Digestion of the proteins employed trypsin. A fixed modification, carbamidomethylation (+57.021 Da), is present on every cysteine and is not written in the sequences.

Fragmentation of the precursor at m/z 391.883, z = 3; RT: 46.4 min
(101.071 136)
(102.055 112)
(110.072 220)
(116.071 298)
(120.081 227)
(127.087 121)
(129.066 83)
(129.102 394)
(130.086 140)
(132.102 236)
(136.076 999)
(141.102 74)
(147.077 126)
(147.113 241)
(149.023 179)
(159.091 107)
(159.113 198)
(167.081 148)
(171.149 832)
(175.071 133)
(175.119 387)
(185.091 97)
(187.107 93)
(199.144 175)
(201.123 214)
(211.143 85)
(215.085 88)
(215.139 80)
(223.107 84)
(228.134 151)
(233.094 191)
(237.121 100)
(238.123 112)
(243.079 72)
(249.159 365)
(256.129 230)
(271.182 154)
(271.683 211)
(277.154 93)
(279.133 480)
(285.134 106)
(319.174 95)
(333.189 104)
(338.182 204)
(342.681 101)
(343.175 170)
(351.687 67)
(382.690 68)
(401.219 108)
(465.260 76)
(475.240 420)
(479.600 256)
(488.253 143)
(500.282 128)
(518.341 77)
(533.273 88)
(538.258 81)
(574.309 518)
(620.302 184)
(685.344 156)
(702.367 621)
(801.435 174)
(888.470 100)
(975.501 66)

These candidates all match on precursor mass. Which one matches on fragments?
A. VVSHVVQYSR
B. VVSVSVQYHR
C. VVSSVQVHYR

Answer: C

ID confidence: very strong
What each peak is:
mz,ion
101.071,imm Q
110.072,imm H
136.076,imm Y
147.077,internal SS-28
159.113,internal VS-28
171.149,a2
175.071,internal SS
175.119,y1
187.107,internal VS
199.144,b2
228.134,internal VQ
238.123,y3(2+)
338.182,y2
343.175,y5-17(2+)
351.687,y5(2+)
401.219,y6(2+)
475.240,y3
488.253,y8(2+)
574.309,y4
685.344,y5-17
702.367,y5
801.435,y6
888.470,y7
975.501,y8